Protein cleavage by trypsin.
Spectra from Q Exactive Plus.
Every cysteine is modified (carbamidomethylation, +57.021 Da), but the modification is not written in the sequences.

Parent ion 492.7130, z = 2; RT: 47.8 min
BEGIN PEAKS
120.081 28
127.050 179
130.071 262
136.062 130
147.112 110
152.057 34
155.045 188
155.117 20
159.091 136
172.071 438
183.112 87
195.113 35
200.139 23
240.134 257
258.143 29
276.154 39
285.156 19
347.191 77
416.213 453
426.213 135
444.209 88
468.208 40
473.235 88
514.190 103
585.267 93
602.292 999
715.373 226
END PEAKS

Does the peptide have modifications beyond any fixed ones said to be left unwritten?
Yes, the peptide carries phosphorylation on S5.

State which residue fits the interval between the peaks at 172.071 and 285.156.
The difference is 113.085, which corresponds to leucine or isoleucine (L/I), residue mass 113.084.

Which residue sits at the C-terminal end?
Lysine, K.

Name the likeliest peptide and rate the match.
1. GNIWS[Phospho]AEK, 99%

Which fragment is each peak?
m/z 147.112: y1
m/z 155.045: b2-NH3
m/z 159.091: immonium W
m/z 172.071: b2
m/z 258.143: y2-H2O
m/z 276.154: y2
m/z 285.156: b3
m/z 347.191: y3
m/z 416.213: y4-H3PO4
m/z 514.190: y4
m/z 602.292: y5-H3PO4
m/z 715.373: y6-H3PO4

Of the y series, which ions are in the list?
y1, y2, y3 and y4.